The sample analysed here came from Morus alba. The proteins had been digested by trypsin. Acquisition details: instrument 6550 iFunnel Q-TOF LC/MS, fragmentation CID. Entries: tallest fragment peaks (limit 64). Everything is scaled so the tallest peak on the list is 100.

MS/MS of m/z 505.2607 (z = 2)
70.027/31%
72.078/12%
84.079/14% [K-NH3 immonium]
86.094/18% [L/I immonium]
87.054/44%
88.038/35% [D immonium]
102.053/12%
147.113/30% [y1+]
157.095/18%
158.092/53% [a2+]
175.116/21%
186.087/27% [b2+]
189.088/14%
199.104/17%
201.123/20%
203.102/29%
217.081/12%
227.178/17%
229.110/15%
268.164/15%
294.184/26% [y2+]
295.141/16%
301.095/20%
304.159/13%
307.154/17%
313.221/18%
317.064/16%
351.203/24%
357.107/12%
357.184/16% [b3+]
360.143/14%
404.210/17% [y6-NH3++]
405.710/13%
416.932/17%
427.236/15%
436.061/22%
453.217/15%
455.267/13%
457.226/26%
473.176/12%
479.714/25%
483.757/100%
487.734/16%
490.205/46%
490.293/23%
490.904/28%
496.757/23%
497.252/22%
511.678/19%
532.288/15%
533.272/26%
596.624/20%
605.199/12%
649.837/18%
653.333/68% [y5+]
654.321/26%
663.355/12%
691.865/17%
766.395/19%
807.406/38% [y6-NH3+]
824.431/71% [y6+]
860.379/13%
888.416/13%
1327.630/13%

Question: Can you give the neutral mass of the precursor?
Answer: 1008.507 Da. Working: subtract the proton mass 1.00728 from the m/z, then multiply by 2.

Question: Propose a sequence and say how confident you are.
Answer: NAK(carb)IDMFK (0.90)

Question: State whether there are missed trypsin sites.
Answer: No, none.

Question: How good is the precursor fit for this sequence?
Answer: The calculated value is m/z 505.2604, and the resulting error is +0.6 ppm.

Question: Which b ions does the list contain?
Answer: b2 and b3.

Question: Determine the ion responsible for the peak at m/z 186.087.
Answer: The peak at m/z 186.087 is the ion b2+, which here means the first 2 residues (NA), charge 1+.